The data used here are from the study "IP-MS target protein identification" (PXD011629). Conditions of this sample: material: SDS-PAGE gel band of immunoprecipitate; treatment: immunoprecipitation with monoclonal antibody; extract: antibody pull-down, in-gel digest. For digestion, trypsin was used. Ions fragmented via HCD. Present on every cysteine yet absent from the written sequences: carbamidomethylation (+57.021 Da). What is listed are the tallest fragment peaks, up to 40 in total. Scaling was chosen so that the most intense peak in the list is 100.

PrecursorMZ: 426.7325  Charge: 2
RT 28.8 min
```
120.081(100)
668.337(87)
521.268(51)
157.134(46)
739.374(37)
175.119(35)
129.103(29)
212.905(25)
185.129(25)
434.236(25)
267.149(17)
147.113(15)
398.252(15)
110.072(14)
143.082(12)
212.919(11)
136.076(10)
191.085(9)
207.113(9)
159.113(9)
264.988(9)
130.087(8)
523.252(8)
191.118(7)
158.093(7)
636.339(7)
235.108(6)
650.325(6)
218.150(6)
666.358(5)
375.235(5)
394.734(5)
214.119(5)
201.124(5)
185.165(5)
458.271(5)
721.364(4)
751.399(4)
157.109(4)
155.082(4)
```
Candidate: LAFSSTAR - 99%
Formula: C37H61N11O12; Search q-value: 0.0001; Measured neutral mass: 851.450 Da; Order not shown by the fragments: S5-A7
Peak labels:
```
120.081(100) [F immonium]
668.337(87) [y6]
521.268(51) [y5]
157.134(46) [a2]
739.374(37) [y7]
175.119(35) [y1]
129.103(29) [?]
212.905(25) [?]
185.129(25) [b2]
434.236(25) [y4]
267.149(17) [?]
147.113(15) [?]
398.252(15) [?]
110.072(14) [?]
143.082(12) [?]
212.919(11) [?]
136.076(10) [?]
191.085(9) [?]
207.113(9) [internal FS-CO]
159.113(9) [?]
264.988(9) [?]
130.087(8) [?]
523.252(8) [?]
191.118(7) [?]
158.093(7) [y1-NH3]
636.339(7) [?]
235.108(6) [internal FS]
650.325(6) [y6-H2O]
218.150(6) [?]
666.358(5) [?]
375.235(5) [?]
394.734(5) [?]
214.119(5) [?]
201.124(5) [?]
185.165(5) [?]
458.271(5) [?]
721.364(4) [y7-H2O]
751.399(4) [?]
157.109(4) [y1-H2O]
155.082(4) [?]
```